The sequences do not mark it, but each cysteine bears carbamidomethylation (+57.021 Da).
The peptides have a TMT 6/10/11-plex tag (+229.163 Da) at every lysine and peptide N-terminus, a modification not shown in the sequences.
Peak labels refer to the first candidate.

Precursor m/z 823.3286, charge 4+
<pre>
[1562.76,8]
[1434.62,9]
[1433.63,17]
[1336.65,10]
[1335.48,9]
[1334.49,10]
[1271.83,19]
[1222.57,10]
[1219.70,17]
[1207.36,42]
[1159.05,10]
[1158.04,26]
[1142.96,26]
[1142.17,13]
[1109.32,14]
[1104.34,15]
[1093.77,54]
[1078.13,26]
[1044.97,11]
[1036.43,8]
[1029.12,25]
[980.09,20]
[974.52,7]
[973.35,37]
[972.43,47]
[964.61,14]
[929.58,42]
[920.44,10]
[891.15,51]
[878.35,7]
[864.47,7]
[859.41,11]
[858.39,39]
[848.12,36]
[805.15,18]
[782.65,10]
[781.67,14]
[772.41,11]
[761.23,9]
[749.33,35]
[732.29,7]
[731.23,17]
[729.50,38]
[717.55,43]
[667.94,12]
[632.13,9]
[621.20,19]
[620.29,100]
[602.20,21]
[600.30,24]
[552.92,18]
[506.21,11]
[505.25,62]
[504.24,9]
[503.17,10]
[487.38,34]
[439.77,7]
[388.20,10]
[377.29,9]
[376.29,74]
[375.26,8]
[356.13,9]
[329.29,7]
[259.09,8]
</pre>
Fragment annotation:
mz,ion
376.29,y(1)
505.25,y(2)
620.29,y(3)
749.33,y(4)
375.26,y(4)++
878.35,y(5)
439.77,y(5)++
929.58,y(12)++
1036.43,y(14)++
1093.77,y(15)++
329.29,b(1)
600.30,b(4)
729.50,b(5)
858.39,b(6)
552.92,b(8)++
1334.49,b(10)
667.94,b(10)++
1433.63,b(11)
717.55,b(11)++
1562.76,b(12)
1078.13,b(16)++
1207.36,b(18)++
1271.83,b(19)++
602.20,y(3)-H2O
731.23,y(4)-H2O
920.44,y(12)-H2O++
1044.97,y(15)-H3PO4++
964.61,b(15)-H3PO4++
1029.12,b(16)-H3PO4++
1158.04,b(18)-H3PO4++
1222.57,b(19)-H3PO4++
388.20,a(2)
487.38,b(3) or b(7)++
781.67,b(12)++ or y(10)++
377.29,y(1) 13C
506.21,y(2) 13C
621.20,y(3) 13C
859.41,b(6) 13C
1335.48,b(10) 13C
1434.62,b(11) 13C
Sequence: VSALEEDMDDVES[+79.9663]S[+79.9663]EEEEEEDEK
How sure: 0.99
Mods: phosphorylation on S13 and phosphorylation on S14
Chemical formula: C121[13C]8H204N26[15N]2O65P2S
Mass error: -2.1 ppm
Intensity explained: 70%
Bond coverage: 15 of 22
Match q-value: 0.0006
Source protein: Pre-mRNA-splicing factor 38A (PRPF38A, Q8NAV1)
Protein positions: 181-203
Residues the ladder does not order: S2-L4, D7-M8, S13-E16

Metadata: In terms of species, the sample is from Homo sapiens. Experimental condition: strain: HEK293T; material: cells; extract: phosphopeptide enrichment (Fe-NTA); fraction: 1. The enzyme used for digestion was trypsin. The instrument in this experiment was Orbitrap Fusion Lumos; ions were fragmented by CID. Fragment tolerance: 0.5 m/z.